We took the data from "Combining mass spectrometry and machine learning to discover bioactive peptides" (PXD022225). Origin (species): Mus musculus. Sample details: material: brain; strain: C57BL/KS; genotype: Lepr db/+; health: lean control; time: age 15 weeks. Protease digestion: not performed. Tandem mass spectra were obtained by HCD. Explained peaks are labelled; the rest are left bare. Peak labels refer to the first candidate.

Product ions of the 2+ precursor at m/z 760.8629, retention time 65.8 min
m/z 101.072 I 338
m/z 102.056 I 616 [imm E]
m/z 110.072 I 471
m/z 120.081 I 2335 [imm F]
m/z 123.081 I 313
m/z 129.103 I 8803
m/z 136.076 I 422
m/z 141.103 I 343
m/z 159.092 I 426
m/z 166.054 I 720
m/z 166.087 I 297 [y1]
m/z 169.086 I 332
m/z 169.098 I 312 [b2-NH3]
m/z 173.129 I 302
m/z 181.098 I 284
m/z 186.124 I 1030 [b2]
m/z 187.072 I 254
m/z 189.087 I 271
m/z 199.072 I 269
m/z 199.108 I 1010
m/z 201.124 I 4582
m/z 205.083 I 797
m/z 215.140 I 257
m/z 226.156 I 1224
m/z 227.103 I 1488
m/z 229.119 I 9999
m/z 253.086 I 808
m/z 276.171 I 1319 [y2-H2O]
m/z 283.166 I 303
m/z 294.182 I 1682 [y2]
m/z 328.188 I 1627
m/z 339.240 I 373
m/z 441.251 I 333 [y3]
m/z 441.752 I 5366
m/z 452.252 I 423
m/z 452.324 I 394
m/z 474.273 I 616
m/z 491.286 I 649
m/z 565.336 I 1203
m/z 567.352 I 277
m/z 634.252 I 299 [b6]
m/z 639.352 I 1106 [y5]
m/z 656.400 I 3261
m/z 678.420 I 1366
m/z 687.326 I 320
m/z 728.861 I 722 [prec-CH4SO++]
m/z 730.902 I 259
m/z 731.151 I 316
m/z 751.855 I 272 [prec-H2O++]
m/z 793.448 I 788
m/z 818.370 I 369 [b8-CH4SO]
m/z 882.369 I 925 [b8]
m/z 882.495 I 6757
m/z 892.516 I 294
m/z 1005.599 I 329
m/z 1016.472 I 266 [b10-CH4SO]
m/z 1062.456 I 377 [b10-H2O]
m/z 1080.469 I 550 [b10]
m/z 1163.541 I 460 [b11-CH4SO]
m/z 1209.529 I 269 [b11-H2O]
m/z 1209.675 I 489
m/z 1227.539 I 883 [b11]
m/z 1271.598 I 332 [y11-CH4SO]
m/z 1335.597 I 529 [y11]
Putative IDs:
#1 GKGEM(ox)DTFPTFKF | high, 98%
Mods: oxidation on M5 | Chemical formula: C70H101N15O21S | Monoisotopic mass: 1519.7017 Da | Mass error: +6.3 ppm | Cleavages seen: 6 of 12 | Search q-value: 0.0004 | Species: Mus musculus | Order not shown by the fragments: G1-K2, G3-D6, T7-F8, P9-T10